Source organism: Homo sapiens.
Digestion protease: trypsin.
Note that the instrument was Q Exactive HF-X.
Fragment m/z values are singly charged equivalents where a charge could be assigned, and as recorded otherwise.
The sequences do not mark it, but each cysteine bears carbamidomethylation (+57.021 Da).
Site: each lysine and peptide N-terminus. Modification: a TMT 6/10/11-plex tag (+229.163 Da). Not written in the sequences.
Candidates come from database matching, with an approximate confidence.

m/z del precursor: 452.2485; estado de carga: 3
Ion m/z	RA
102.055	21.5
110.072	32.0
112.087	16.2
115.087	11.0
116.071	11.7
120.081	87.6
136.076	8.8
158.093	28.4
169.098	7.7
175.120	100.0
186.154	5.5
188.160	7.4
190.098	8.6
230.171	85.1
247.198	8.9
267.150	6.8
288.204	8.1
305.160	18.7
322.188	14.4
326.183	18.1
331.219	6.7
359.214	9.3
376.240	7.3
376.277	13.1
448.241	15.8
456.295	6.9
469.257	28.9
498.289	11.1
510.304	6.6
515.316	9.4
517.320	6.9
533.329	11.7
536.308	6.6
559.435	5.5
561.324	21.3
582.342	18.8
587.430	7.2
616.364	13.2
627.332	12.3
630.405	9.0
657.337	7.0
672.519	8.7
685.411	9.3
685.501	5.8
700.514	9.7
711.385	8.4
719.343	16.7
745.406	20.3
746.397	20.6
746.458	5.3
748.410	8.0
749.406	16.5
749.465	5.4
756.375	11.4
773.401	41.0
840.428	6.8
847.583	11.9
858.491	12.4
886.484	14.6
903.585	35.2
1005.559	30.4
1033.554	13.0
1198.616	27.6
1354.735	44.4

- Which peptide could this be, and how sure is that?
  #1 EREELFFR (prob. 99%)

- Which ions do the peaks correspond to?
  175.120 = y1; 322.188 = y2; 469.257 = y3; 582.342 = y4; 711.385 = y5; 840.428 = y6; 359.214 = b1; 515.316 = b2; 773.401 = b4; 886.484 = b5; 1033.554 = b6; 158.093 = y1-NH3; 305.160 = y2-NH3; 498.289 = b2-NH3; 627.332 = b3-NH3; 756.375 = b4-NH3; 331.219 = a1; 616.364 = a3; 745.406 = a4; 858.491 = a5; 1005.559 = a6; 1354.735 = parent; 102.055 = imm. E; 112.087 = imm. R-NH3; 120.081 = imm. F; 230.171 = whole tag

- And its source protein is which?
  Phospholipid-transporting ATPase IH (ATP11A, P98196), residues 466 to 473.

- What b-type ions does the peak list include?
  b1, b2, b4, b5 and b6.

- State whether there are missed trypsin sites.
  Missed cleavage count: 1; located after R2.